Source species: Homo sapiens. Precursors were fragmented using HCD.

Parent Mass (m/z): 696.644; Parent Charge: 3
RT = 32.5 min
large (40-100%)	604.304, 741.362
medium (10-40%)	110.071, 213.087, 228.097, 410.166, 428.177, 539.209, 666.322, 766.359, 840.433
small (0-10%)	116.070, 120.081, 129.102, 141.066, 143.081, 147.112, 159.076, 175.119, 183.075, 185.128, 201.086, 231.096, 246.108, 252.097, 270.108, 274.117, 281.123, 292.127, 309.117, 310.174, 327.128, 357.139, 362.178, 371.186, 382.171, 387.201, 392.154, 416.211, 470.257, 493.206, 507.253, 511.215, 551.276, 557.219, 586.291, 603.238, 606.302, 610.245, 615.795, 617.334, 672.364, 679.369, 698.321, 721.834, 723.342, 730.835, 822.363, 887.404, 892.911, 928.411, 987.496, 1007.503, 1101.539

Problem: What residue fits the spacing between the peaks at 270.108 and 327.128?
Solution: The difference is 57.020, which corresponds to glycine (G), residue mass 57.021.

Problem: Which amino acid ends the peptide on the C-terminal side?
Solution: R, arginine.

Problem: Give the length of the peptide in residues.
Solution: 20 residues in total.

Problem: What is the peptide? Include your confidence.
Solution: (-17.03)-QASGTEAETENFVHPTGSSR, high, 99%

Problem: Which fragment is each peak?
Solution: immonium H 110.071 | immonium F 120.081 | internal AS-H2O 141.066 | internal AS 159.076 | y1 175.119 | b2 183.075 | internal EA 201.086 | internal TE-H2O 213.087 | internal SGT-H2O 228.097 | internal TE 231.096 | internal SGT 246.108 | b3-H2O 252.097 | b3 270.108 | b4-H2O 309.117 | b4 327.128 | y7-H2O²⁺ 362.178 | y7²⁺ 371.186 | b5-H2O 410.166 | b5 428.177 | y5 507.253 | b6-H2O 539.209 | y10²⁺ 551.276 | b6 557.219 | y6-H2O 586.291 | y6 604.304 | b7-H2O 610.245 | y11²⁺ 615.795 | y12²⁺ 666.322 | y13-H2O²⁺ 721.834 | y7-H2O 723.342 | y13²⁺ 730.835 | y7 741.362 | y14²⁺ 766.359 | y15-NH3²⁺ 822.363 | y8 840.433 | y9 987.496 | y10 1101.539

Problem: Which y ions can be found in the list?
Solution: y1, y5, y6, y7, y8, y9, y10, y11, y12, y13 and y14.

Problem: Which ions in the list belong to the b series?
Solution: b2, b3, b4, b5 and b6.

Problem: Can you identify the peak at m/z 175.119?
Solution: The identity of the m/z 175.119 peak is y1: the last residue (R), charge 1+.

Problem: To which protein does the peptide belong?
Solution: Muscarinic acetylcholine receptor M3 (CHRM3, P20309), residues 269 to 288.